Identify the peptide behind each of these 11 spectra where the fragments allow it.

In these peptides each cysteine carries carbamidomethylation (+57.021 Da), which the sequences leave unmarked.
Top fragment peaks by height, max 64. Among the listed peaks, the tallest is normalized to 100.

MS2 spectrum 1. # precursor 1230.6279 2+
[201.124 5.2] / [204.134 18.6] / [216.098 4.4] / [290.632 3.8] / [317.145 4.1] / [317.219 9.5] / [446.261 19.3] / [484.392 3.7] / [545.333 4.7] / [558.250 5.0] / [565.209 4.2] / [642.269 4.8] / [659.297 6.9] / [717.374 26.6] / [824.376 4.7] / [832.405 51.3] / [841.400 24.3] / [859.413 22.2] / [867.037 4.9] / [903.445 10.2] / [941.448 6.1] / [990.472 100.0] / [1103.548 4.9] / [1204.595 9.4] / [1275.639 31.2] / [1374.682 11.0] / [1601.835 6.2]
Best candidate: TVTNTENVVQVATISANGDVELGK isolated at M+1, probability 90%
Identified fragments:
[201.124 5.2] [b_2] / [204.134 18.6] [y_2] / [216.098 4.4] [unassigned] / [290.632 3.8] [unassigned] / [317.145 4.1] [internal TNT] / [317.219 9.5] [y_3] / [446.261 19.3] [y_4] / [484.392 3.7] [unassigned] / [545.333 4.7] [y_5] / [558.250 5.0] [unassigned] / [565.209 4.2] [unassigned] / [642.269 4.8] [unassigned] / [659.297 6.9] [unassigned] / [717.374 26.6] [y_7] / [824.376 4.7] [unassigned] / [832.405 51.3] [unassigned] / [841.400 24.3] [b_8-18] / [859.413 22.2] [b_8] / [867.037 4.9] [unassigned] / [903.445 10.2] [unassigned] / [941.448 6.1] [b_9-17] / [990.472 100.0] [unassigned] / [1103.548 4.9] [unassigned] / [1204.595 9.4] [unassigned] / [1275.639 31.2] [unassigned] / [1374.682 11.0] [unassigned] / [1601.835 6.2] [unassigned]

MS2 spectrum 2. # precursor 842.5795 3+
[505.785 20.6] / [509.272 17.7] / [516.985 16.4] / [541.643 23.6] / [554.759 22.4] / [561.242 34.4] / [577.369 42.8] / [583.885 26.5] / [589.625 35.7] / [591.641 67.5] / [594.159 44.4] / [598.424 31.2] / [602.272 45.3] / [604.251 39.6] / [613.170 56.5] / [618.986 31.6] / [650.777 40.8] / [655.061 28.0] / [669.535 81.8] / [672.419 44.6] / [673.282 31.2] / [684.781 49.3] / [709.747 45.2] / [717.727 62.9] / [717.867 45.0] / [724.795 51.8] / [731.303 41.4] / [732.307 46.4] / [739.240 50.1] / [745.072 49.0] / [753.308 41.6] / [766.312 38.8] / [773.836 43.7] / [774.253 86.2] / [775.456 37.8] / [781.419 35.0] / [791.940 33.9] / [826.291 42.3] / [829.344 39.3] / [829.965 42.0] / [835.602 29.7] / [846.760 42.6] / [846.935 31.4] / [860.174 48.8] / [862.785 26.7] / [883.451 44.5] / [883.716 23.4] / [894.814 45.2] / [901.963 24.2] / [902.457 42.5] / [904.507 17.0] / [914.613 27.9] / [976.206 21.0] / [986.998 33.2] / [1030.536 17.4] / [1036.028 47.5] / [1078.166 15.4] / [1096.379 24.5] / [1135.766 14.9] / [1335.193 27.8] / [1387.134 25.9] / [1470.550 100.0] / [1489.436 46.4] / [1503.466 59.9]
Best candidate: unknown

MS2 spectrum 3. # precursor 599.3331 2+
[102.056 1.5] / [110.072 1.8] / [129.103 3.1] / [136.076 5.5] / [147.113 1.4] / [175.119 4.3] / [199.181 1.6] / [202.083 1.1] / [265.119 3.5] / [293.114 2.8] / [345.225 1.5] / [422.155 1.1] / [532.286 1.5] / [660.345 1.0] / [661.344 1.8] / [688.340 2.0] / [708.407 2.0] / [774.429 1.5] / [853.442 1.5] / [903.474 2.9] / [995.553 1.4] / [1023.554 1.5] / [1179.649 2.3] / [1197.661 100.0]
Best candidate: unidentified

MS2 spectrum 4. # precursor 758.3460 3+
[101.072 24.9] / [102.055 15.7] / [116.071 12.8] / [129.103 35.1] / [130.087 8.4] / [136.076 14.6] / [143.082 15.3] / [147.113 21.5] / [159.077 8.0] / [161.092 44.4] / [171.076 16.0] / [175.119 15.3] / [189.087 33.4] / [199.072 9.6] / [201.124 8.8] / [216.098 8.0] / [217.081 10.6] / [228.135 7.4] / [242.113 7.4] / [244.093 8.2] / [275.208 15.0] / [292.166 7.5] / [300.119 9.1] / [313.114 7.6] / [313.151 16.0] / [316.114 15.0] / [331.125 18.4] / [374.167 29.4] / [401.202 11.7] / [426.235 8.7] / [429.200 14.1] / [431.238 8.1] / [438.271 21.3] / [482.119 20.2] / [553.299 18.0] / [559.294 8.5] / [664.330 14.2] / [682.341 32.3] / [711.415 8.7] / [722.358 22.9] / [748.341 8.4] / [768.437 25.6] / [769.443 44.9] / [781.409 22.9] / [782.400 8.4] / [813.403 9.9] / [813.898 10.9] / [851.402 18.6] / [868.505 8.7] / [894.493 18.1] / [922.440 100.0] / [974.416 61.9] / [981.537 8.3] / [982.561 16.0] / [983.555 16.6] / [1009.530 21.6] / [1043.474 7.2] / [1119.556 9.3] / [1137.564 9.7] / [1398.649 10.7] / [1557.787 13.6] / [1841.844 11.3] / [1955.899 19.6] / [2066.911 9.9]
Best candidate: none found

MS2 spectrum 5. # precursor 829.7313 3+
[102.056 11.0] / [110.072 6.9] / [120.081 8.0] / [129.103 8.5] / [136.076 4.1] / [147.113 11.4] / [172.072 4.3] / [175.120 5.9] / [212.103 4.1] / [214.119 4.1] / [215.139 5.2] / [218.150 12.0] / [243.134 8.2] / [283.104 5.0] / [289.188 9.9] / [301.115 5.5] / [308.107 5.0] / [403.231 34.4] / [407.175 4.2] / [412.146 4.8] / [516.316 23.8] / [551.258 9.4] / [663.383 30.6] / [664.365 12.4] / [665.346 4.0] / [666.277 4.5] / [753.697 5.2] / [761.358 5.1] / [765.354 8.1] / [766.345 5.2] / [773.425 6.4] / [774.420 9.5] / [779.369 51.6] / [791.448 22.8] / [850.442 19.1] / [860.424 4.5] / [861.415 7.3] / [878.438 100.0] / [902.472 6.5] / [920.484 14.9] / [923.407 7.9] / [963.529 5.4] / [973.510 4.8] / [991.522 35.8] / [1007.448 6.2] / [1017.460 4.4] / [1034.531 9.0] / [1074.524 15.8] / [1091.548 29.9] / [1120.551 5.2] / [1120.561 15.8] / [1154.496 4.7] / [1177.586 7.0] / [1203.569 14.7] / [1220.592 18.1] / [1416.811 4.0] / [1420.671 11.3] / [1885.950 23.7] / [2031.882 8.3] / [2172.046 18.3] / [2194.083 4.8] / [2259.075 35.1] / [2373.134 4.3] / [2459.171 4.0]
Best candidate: unassigned

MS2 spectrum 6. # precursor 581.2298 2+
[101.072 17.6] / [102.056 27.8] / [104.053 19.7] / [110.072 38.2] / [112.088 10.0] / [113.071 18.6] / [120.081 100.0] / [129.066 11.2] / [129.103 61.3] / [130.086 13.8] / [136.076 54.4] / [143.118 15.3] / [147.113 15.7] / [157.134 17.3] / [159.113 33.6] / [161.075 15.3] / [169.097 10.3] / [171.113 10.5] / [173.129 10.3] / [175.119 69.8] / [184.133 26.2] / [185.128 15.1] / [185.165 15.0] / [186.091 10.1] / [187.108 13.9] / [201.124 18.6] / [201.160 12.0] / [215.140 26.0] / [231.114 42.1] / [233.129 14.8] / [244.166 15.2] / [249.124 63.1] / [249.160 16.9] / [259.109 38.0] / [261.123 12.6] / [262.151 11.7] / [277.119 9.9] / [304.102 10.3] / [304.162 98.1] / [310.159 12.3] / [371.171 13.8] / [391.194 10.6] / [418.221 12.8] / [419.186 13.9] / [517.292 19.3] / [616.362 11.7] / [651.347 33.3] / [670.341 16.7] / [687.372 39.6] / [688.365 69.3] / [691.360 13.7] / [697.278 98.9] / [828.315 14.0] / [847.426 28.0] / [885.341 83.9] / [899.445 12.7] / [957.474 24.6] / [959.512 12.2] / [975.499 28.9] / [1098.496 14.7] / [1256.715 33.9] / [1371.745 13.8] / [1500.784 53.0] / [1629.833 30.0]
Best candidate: EFGMDYDER, probability 90%
Identified fragments:
[101.072 17.6] [unassigned] / [102.056 27.8] [a_1] / [104.053 19.7] [immonium M] / [110.072 38.2] [unassigned] / [112.088 10.0] [immonium R-17] / [113.071 18.6] [unassigned] / [120.081 100.0] [immonium F] / [129.066 11.2] [unassigned] / [129.103 61.3] [unassigned] / [130.086 13.8] [unassigned] / [136.076 54.4] [immonium Y] / [143.118 15.3] [unassigned] / [147.113 15.7] [unassigned] / [157.134 17.3] [unassigned] / [159.113 33.6] [unassigned] / [161.075 15.3] [unassigned] / [169.097 10.3] [unassigned] / [171.113 10.5] [unassigned] / [173.129 10.3] [unassigned] / [175.119 69.8] [y_1] / [184.133 26.2] [unassigned] / [185.128 15.1] [unassigned] / [185.165 15.0] [unassigned] / [186.091 10.1] [unassigned] / [187.108 13.9] [unassigned] / [201.124 18.6] [unassigned] / [201.160 12.0] [unassigned] / [215.140 26.0] [unassigned] / [231.114 42.1] [unassigned] / [233.129 14.8] [unassigned] / [244.166 15.2] [unassigned] / [249.124 63.1] [a_2] / [249.160 16.9] [unassigned] / [259.109 38.0] [b_2-18] / [261.123 12.6] [unassigned] / [262.151 11.7] [unassigned] / [277.119 9.9] [b_2] / [304.102 10.3] [unassigned] / [304.162 98.1] [y_2] / [310.159 12.3] [unassigned] / [371.171 13.8] [unassigned] / [391.194 10.6] [unassigned] / [418.221 12.8] [unassigned] / [419.186 13.9] [y_3] / [517.292 19.3] [unassigned] / [616.362 11.7] [unassigned] / [651.347 33.3] [unassigned] / [670.341 16.7] [unassigned] / [687.372 39.6] [unassigned] / [688.365 69.3] [unassigned] / [691.360 13.7] [unassigned] / [697.278 98.9] [y_5] / [828.315 14.0] [y_6] / [847.426 28.0] [unassigned] / [885.341 83.9] [y_7] / [899.445 12.7] [unassigned] / [957.474 24.6] [unassigned] / [959.512 12.2] [unassigned] / [975.499 28.9] [unassigned] / [1098.496 14.7] [unassigned] / [1256.715 33.9] [unassigned] / [1371.745 13.8] [unassigned] / [1500.784 53.0] [unassigned] / [1629.833 30.0] [unassigned]

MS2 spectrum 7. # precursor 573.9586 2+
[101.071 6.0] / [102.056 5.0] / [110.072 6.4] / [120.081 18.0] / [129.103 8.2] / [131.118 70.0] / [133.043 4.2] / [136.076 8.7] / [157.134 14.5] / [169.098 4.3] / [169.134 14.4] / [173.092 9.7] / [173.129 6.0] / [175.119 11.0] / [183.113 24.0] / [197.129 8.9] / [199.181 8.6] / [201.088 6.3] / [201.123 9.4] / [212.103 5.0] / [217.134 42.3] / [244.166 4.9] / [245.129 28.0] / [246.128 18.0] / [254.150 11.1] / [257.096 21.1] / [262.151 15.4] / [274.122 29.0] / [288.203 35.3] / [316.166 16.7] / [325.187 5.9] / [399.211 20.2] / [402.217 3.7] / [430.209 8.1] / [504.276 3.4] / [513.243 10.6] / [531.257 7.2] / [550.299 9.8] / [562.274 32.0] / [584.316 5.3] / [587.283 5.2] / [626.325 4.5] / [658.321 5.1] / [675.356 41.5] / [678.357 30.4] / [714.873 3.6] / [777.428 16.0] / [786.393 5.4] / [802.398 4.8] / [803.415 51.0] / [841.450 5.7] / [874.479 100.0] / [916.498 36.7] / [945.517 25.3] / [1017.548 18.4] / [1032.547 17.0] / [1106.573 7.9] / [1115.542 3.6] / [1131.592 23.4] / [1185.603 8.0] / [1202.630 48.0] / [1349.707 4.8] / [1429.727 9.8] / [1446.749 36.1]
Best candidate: unassigned

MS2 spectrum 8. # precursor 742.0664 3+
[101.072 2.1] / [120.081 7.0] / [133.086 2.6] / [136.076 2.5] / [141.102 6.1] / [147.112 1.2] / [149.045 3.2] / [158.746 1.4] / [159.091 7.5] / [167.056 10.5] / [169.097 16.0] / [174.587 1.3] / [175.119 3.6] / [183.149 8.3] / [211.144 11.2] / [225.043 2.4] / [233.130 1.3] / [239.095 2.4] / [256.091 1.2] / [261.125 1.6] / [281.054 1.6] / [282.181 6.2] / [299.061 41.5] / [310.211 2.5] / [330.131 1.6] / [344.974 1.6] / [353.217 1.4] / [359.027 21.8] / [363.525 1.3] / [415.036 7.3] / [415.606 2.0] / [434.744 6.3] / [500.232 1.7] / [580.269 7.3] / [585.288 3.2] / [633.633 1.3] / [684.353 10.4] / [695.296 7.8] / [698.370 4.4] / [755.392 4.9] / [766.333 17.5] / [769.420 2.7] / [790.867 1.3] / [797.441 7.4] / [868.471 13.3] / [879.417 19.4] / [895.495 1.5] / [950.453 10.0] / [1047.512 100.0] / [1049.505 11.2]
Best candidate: unknown

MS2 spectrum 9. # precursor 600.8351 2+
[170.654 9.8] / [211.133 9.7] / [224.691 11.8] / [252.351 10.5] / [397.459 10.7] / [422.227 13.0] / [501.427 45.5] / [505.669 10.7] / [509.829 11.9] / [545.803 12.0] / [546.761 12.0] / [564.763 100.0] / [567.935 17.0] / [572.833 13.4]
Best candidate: no confident match

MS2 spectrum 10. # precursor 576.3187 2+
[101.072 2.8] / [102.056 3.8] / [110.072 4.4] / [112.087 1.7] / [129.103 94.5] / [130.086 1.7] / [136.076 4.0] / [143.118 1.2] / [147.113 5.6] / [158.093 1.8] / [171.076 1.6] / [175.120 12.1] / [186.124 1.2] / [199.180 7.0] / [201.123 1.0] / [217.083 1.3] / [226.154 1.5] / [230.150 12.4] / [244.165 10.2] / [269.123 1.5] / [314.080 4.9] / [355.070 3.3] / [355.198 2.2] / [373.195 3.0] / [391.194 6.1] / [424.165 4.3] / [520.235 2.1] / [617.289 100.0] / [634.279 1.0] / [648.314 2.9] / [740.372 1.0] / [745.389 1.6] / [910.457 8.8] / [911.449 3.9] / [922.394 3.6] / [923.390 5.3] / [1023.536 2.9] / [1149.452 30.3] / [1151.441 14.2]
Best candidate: KIYVSSTEPK, probability 90%
Identified fragments:
[101.072 2.8] [unassigned] / [102.056 3.8] [immonium E] / [110.072 4.4] [unassigned] / [112.087 1.7] [unassigned] / [129.103 94.5] [y_1-18] / [130.086 1.7] [y_1-17] / [136.076 4.0] [immonium Y] / [143.118 1.2] [unassigned] / [147.113 5.6] [y_1] / [158.093 1.8] [unassigned] / [171.076 1.6] [unassigned] / [175.120 12.1] [unassigned] / [186.124 1.2] [unassigned] / [199.180 7.0] [unassigned] / [201.123 1.0] [unassigned] / [217.083 1.3] [unassigned] / [226.154 1.5] [y_2-18] / [230.150 12.4] [unassigned] / [244.165 10.2] [y_2] / [269.123 1.5] [unassigned] / [314.080 4.9] [unassigned] / [355.070 3.3] [unassigned] / [355.198 2.2] [y_3-18] / [373.195 3.0] [unassigned] / [391.194 6.1] [unassigned] / [424.165 4.3] [unassigned] / [520.235 2.1] [unassigned] / [617.289 100.0] [unassigned] / [634.279 1.0] [unassigned] / [648.314 2.9] [y_6] / [740.372 1.0] [unassigned] / [745.389 1.6] [unassigned] / [910.457 8.8] [y_8] / [911.449 3.9] [unassigned] / [922.394 3.6] [unassigned] / [923.390 5.3] [unassigned] / [1023.536 2.9] [y_9] / [1149.452 30.3] [unassigned] / [1151.441 14.2] [unassigned]

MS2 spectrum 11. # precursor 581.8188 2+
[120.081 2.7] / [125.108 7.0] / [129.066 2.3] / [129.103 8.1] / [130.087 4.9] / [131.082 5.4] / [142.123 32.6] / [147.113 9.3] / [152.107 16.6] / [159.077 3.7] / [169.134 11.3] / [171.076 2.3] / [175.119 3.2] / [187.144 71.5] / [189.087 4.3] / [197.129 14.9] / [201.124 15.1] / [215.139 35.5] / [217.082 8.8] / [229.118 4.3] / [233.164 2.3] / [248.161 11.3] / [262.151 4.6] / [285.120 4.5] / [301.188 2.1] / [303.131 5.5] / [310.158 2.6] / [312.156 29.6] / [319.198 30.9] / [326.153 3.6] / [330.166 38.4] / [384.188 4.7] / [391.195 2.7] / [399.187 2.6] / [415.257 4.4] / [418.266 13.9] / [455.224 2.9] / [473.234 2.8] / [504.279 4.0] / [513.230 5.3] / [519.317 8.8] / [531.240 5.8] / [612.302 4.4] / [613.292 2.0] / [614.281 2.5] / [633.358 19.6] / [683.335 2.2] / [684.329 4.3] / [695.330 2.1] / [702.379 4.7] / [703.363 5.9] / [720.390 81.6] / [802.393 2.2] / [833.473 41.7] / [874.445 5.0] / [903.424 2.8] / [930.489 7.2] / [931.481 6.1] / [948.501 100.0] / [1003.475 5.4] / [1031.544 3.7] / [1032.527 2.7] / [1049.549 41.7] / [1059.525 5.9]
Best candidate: unassigned

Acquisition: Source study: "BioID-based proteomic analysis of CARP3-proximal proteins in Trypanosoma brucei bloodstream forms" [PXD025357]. Sample organism: Trypanosoma brucei. The protease used was trypsin. The mass spectrometer used for acquisition was Q Exactive. Multiply charged fragments may be listed at their singly charged m/z, since the data were charge-deconvoluted.